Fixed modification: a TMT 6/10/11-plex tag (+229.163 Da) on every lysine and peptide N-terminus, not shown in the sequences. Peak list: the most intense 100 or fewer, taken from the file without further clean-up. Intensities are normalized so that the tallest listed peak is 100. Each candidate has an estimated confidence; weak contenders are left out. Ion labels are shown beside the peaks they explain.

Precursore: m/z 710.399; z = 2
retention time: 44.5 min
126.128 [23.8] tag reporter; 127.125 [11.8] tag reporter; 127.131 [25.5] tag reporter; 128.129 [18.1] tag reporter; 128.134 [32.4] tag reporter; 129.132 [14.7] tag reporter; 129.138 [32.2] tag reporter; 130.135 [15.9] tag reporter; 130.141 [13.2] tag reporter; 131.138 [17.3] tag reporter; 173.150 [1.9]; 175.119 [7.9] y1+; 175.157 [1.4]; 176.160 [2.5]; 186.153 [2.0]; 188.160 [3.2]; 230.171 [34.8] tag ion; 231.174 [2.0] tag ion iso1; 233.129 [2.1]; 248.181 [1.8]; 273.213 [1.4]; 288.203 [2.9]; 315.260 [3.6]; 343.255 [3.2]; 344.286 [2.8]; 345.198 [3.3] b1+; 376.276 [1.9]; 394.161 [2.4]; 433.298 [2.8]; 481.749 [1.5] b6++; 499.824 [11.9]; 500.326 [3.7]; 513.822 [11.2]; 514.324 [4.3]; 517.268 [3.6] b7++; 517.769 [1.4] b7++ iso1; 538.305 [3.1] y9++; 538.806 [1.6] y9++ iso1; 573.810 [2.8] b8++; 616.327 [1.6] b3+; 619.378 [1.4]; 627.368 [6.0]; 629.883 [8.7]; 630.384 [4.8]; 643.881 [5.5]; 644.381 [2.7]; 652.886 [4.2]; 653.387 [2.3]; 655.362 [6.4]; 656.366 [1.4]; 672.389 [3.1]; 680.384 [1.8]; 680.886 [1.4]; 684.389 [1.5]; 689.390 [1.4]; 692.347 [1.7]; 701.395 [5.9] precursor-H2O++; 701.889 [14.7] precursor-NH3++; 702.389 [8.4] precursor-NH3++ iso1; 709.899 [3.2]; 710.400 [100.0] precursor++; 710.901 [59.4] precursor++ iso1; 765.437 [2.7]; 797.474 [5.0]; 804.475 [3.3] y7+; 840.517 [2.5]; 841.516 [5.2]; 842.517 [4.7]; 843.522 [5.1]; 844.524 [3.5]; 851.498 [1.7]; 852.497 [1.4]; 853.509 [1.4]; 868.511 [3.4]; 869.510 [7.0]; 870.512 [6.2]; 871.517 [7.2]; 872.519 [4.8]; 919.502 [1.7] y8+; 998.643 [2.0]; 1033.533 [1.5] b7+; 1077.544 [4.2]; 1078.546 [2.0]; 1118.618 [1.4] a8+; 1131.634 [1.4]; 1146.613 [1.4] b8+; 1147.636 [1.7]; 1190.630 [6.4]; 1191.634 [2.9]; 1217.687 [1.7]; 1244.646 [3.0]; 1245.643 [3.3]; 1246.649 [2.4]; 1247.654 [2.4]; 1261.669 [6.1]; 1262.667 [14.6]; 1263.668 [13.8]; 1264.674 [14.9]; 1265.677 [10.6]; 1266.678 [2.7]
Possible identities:
  DRDQFAALVR [almost certain, 99%]
Share of listed intensity explained: 62% | Protein: Flotillin-2 (Flo2, O61492) | Residues: 139-148 | Species: Drosophila melanogaster | Order not fixed by the main ion series: Q4-A6

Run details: Origin (species): Drosophila melanogaster. Sample conditions: run type: fraction series; strain: w1118; material: thorax (skeletal muscle), male; mixed conditions: age 1 week and 8 weeks; fraction: 15. The peptides come from proteins digested with trypsin. Setup: Orbitrap Fusion, HCD.